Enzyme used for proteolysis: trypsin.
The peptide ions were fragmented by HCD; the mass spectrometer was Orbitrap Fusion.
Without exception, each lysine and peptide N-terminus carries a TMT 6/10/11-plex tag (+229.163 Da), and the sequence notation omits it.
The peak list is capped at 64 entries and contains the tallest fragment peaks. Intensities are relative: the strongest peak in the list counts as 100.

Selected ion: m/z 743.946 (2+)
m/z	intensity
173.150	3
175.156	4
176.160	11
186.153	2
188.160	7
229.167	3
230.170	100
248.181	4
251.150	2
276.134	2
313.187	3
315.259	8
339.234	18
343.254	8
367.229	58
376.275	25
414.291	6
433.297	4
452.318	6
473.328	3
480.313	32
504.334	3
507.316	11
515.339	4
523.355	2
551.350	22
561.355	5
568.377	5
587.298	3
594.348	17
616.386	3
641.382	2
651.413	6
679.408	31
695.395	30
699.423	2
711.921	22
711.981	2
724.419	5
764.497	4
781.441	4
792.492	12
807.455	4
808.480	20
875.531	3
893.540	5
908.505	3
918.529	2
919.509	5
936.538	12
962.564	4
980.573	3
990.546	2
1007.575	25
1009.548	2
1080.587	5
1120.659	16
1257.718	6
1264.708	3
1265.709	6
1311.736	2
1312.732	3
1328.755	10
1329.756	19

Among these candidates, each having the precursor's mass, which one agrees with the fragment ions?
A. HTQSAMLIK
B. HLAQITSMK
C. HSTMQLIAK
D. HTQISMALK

B. Count the b and y ions that match: 3 for A, 15 for B, 3 for C and 3 for D.

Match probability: 99%
Labelled peaks:
m/z 230.170: cleaved tag
m/z 367.229: b1
m/z 480.313: b2
m/z 679.408: b4
m/z 695.395: y4
m/z 376.275: y1
m/z 1007.575: y7
m/z 551.350: b3
m/z 808.480: y5
m/z 339.234: a1
m/z 594.348: y3
m/z 1120.659: y8
m/z 936.538: y6
m/z 792.492: b5
m/z 507.316: y2
m/z 452.318: a2
m/z 651.413: a4
m/z 919.509: y6-NH3
m/z 893.540: b6
m/z 764.497: a5
m/z 962.564: b7-H2O
m/z 980.573: b7
m/z 313.187: internal LAQ
m/z 875.531: b6-H2O
m/z 523.355: a3
m/z 918.529: y6-H2O
m/z 990.546: y7-NH3